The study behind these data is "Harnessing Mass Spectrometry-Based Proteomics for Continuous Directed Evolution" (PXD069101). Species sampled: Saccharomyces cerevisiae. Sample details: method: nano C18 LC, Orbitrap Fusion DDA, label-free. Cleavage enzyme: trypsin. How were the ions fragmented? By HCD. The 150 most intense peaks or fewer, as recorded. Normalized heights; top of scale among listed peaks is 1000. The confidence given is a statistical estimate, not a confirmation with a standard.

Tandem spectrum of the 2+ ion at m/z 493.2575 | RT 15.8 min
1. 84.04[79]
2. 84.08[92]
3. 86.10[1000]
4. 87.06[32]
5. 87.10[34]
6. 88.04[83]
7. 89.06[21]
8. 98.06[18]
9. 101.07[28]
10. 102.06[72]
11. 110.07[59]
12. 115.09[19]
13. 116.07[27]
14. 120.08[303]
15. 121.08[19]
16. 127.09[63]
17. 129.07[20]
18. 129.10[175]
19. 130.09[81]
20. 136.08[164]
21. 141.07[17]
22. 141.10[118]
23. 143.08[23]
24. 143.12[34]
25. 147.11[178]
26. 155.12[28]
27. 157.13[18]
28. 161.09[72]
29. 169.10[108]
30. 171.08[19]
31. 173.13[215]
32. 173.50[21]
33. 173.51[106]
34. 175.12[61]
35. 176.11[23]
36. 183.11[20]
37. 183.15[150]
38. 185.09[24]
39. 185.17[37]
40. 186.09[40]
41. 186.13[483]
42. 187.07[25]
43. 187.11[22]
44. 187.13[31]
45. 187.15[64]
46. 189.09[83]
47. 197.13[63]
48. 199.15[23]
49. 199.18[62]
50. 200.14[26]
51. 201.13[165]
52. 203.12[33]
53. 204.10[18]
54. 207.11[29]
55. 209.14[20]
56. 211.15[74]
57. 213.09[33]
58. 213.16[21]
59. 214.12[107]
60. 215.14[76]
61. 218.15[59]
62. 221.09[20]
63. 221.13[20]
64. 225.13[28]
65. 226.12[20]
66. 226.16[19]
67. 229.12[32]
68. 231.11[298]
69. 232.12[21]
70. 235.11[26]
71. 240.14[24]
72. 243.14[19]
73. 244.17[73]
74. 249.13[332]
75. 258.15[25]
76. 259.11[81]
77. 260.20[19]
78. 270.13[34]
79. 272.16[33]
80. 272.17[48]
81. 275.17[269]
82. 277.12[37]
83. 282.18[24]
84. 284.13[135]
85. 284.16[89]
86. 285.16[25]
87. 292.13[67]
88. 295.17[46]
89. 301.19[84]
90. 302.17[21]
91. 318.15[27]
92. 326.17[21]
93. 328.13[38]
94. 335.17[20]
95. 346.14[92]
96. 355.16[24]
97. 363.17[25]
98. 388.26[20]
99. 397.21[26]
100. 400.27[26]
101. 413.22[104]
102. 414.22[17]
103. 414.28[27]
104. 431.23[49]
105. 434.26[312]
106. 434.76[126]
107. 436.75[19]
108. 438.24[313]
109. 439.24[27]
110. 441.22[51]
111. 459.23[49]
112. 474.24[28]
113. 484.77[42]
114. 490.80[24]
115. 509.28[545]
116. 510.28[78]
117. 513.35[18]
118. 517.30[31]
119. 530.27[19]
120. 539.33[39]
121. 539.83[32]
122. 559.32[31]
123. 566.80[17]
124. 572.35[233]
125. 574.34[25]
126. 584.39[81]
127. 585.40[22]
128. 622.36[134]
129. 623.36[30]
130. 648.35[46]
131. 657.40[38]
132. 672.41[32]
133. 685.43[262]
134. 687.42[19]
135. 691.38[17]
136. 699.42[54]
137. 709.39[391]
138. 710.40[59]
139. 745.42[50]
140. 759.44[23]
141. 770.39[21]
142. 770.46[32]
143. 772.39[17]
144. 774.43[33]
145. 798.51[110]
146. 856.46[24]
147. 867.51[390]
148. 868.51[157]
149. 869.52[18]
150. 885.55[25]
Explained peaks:
  84.04 Imm-E-18
  84.08 Imm-K-17
  86.10 Imm-L/I
  87.10 Imm-L/I iso1
  101.07 int. GA-28
  102.06 a1
  120.08 Imm-F
  121.08 Imm-F iso1
  129.07 int. GA
  129.10 y1-18
  130.09 y1-17
  136.08 Imm-Y
  147.11 y1
  200.14 y2-18
  201.13 y2-17
  207.11 int. FS-28
  218.15 y2
  221.09 int. YG
  235.11 int. FS
  249.13 a2
  258.15 y3-17
  259.11 b2-18
  272.16 int. SLA
  275.17 y3
  277.12 b2
  292.13 int. AYG
  346.14 b3-18
  363.17 int. AYGA
  438.24 y4
  439.24 y4 iso1
  459.23 b4-18
  509.28 y5
  510.28 y5 iso1
  530.27 b5-18
  622.36 y6
  623.36 y6 iso1
  691.38 y7-18
  709.39 y7
  710.40 y7 iso1
  856.46 y8
Candidate: EFSLAYGAK (confidence 99%)
PTMs: none
Calculated monoisotopic mass: 984.4916 Da
Precursor error: +8.9 ppm
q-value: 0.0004
Observed mass: 984.500 Da
Order taken from the database: none